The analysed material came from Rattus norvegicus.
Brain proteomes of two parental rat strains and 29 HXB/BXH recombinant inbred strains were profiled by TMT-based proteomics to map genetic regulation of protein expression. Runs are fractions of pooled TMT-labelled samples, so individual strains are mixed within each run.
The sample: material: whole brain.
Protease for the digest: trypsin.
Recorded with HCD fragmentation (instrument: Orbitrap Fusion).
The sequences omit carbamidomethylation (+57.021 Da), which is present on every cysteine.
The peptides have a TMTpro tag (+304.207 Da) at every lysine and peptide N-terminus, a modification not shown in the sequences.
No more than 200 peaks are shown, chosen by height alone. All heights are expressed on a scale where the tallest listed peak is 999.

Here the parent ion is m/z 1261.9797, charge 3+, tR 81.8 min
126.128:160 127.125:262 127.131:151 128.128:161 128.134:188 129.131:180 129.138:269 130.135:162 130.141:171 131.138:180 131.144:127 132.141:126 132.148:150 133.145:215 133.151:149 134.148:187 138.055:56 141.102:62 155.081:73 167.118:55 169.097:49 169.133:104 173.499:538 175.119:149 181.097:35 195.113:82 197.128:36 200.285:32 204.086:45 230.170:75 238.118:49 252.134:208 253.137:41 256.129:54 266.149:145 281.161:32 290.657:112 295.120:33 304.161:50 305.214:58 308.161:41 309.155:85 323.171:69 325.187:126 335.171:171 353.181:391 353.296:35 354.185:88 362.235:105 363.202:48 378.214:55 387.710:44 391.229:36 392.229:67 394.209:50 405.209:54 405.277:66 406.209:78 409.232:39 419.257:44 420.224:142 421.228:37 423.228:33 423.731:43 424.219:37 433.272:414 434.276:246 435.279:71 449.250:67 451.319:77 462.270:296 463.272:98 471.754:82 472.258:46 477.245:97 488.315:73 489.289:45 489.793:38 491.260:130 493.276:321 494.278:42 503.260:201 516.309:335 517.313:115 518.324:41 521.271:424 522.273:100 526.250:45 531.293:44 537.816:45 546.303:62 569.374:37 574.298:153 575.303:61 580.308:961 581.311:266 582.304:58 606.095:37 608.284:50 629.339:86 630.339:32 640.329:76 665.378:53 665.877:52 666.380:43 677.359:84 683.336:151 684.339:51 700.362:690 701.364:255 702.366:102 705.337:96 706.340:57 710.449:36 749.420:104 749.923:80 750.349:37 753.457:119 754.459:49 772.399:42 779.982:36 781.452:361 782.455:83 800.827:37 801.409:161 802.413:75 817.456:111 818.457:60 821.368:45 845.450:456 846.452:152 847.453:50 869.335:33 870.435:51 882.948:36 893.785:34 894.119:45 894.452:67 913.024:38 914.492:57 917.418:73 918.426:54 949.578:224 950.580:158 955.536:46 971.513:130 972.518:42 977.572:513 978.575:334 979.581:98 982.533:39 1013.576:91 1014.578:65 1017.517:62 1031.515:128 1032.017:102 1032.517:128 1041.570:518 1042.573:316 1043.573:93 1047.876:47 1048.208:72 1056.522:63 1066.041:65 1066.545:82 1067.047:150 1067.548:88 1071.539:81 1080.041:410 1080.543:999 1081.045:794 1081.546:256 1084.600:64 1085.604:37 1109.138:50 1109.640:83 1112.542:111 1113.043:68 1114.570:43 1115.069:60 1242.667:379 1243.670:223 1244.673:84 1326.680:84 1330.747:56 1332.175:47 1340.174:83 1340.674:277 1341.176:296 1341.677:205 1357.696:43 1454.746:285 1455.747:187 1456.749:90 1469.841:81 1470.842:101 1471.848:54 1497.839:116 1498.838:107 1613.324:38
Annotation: 175.119 is y1, 304.161 is y2, 405.209 is y3, 700.362 is y6, 801.409 is y7, 914.492 is y8, 971.513 is y9, 1084.600 is y10, 1242.667 is y12, 1357.696 is y13, 1454.746 is y14, 362.235 is b1, 433.272 is b2, 580.308 is b3, 677.359 is b4, 845.450 is b6, 1041.570 is b8, 683.336 is y6-NH3, 1340.674 is y13-NH3, 516.309 is b3-CH4SO, 781.452 is b6-CH4SO, 977.572 is b8-CH4SO, 1497.839 is b14-CH4SO, 405.277 is a2, 817.456 is a6, 1013.576 is a8, 238.118 is internal PGT-H2O, 252.134 is internal PPG, 256.129 is internal PGT, 266.149 is internal PPA, 323.171 is internal APPG, 353.181 is internal PPGT, 363.202 is internal PPAP, 394.209 is internal PGPAA, 420.224 is internal PAPPG, 424.219 is internal PGTPA, 462.270 is internal PPAPV, 491.260 is internal PPGPAA, 521.271 is internal PPGTPA, 526.250 is internal PPTTE, 305.214 is cleaved tag, 126.128 is reporter, 127.125 is reporter, 127.131 is reporter, 128.128 is reporter, 128.134 is reporter, 129.131 is reporter, 129.138 is reporter, 130.135 is reporter, 130.141 is reporter, 131.138 is reporter, 131.144 is reporter, 132.141 is reporter, 132.148 is reporter, 133.145 is reporter, 133.151 is reporter, 134.148 is reporter, 253.137 is internal PPG+i, 354.185 is internal PPGT+i, 421.228 is internal PAPPG+i, 434.276 is b2+i, 435.279 is b2+2i, 463.272 is internal PPAPV+i, 517.313 is b3-CH4SO+i, 522.273 is internal PPGTPA+i, 581.311 is b3+i, 684.339 is y6-NH3+i, 701.364 is y6+i, 702.366 is y6+2i, 782.455 is b6-CH4SO+i, 802.413 is y7+i, 818.457 is a6+i, 846.452 is b6+i, 847.453 is b6+2i, 972.518 is y9+i, 978.575 is b8-CH4SO+i, 979.581 is b8-CH4SO+2i, 1014.578 is a8+i, 1042.573 is b8+i, 1043.573 is b8+2i, 1085.604 is y10+i, 1243.670 is y12+i, 1244.673 is y12+2i, 1341.677 is y13-NH3+i, 1455.747 is y14+i, 1456.749 is y14+2i, 1498.838 is b14-CH4SO+i
Possible peptides:
1) GAM[+15.9949]PPAPVPPGTPAPPGPAAMM[+15.9949]PDGTLGLTPPTTER: 45%
2) GAM[+15.9949]PPAPVPPGTPAPPGPAAM[+15.9949]MPDGTLGLTPPTTER: 40%
The peaks do not settle the modification site.
Neutral mass: 3782.917 Da